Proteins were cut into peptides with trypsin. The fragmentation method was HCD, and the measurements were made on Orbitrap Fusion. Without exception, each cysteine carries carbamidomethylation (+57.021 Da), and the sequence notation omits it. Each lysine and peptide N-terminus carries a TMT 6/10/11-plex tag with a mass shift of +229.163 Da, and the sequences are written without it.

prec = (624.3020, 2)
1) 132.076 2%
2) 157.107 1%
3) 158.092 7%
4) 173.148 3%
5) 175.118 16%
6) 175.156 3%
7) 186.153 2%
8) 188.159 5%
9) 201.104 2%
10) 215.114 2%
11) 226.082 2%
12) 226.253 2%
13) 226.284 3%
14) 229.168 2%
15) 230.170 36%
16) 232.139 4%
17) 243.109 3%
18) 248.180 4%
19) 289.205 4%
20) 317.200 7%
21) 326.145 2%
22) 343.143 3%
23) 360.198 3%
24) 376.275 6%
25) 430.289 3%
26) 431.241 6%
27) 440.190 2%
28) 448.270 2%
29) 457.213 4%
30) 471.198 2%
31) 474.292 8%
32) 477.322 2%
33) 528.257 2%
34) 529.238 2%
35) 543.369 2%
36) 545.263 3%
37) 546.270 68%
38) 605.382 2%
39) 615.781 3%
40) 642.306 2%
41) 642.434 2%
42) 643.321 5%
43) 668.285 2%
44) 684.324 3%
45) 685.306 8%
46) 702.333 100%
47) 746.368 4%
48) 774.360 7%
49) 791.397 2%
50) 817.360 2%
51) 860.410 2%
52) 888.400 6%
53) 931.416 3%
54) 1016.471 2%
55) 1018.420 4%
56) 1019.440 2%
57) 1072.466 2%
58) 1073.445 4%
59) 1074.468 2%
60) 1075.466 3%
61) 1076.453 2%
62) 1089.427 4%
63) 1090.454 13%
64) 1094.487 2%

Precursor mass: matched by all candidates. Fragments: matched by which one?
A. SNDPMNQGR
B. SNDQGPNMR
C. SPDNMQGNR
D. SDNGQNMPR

It's A: SNDPMNQGR. Matches among the b and y ions: 12 for A, 7 for B, 5 for C and 5 for D.

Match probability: 0.99
Explained peaks: 175.118 -> y(1) | 232.139 -> y(2) | 360.198 -> y(3) | 702.333 -> y(6) | 817.360 -> y(7) | 317.200 -> b(1) | 431.241 -> b(2) | 546.270 -> b(3) | 643.321 -> b(4) | 774.360 -> b(5) | 888.400 -> b(6) | 1016.471 -> b(7) | 157.107 -> y(1)-H2O | 158.092 -> y(1)-NH3 | 215.114 -> y(2)-NH3 | 457.213 -> y(4)-NH3 | 685.306 -> y(6)-NH3 | 528.257 -> b(3)-H2O | 529.238 -> b(3)-NH3 | 289.205 -> a(1) | 746.368 -> a(5) | 860.410 -> a(6) | 615.781 -> precursor-NH3^2 | 243.109 -> internal NQ | 343.143 -> internal PMN | 471.198 -> internal PMNQ | 230.170 -> intact tag